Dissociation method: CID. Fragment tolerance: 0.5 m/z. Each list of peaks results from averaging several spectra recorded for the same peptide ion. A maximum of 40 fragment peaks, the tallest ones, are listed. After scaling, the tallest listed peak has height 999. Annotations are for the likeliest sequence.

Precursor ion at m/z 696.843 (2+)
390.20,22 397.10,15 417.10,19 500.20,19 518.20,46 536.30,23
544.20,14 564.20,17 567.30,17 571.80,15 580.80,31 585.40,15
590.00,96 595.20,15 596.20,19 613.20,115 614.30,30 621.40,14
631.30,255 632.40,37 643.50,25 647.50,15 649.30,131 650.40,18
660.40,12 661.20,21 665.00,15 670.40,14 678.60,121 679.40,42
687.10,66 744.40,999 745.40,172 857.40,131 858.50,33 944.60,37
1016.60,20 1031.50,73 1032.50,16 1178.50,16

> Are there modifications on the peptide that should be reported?
Yes. On the peptide: oxidation on M3.

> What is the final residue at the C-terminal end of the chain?
Arginine, i.e. R.

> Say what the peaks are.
[(390.20, "y4"), (744.40, "y7"), (857.40, "y8"), (944.60, "y9"), (1031.50, "y10"), (590.00, "y11^2"), (536.30, "b5"), (649.30, "b6"), (580.80, "y11-18^2"), (631.30, "b6-18"), (632.40, "b6-18+i"), (650.40, "b6+i"), (745.40, "y7+i"), (858.50, "y8+i"), (1032.50, "y10+i")]

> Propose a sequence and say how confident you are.
TLM(ox)SSIPEQSGAR
Certainty: very strong
Other candidates: none found

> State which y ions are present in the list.
y4, y7, y8, y9, y10 and y11.

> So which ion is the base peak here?
Peak m/z 744.40 -> y7: the last 7 residues (PEQSGAR), charge 1+.

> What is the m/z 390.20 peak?
The peak at m/z 390.20 belongs to y4, i.e. the last 4 residues (SGAR), charge 1+.